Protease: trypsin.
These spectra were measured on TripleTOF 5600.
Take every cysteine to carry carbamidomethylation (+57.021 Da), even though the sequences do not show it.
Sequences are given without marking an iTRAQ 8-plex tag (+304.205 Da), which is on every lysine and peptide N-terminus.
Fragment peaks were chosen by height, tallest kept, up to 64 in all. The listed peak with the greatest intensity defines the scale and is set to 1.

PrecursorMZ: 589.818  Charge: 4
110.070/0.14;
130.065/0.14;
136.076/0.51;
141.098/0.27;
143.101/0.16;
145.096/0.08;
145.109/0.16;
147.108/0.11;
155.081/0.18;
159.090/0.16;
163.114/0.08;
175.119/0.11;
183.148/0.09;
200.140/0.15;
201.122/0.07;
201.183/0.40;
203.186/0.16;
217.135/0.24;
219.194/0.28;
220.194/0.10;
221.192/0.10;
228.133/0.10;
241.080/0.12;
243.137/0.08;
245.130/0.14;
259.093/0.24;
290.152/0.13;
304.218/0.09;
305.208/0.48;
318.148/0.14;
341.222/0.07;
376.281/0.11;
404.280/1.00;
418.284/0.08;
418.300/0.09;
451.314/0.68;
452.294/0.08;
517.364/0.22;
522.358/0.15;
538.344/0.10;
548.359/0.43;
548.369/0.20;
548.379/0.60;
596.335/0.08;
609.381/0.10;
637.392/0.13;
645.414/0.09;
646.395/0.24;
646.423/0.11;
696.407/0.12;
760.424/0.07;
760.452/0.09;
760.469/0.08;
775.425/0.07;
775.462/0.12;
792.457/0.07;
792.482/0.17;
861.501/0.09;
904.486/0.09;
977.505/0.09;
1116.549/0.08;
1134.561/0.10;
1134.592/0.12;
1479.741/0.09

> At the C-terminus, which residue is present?
Lysine, i.e. K.

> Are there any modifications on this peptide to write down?
Negative.

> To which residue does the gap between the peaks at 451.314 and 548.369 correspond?
Delta = 97.055; match: proline (P) (residue mass 97.053).

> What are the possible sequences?
VLEEEDDPGYLPFPK
Certainty: high, 99%

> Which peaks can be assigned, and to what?
ion	m/z
immonium Y	136.076
a1	376.281
b1	404.280
y1	451.314
b2	517.364
y2	548.369
b4	775.462
y4	792.482
b5	904.486
b7-H2O	1116.549
b7	1134.561

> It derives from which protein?
AAA+ ATPase domain-containing protein (Ahy_B03g064520, A0A444ZZQ0), residues 919 to 933 (shared; other genes: 1).

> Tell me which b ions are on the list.
b1, b2, b4, b5 and b7.

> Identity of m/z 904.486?
That peak, m/z 904.486, is b5: the first 5 residues (VLEEE), charge 1+.

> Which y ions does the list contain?
y1, y2 and y4.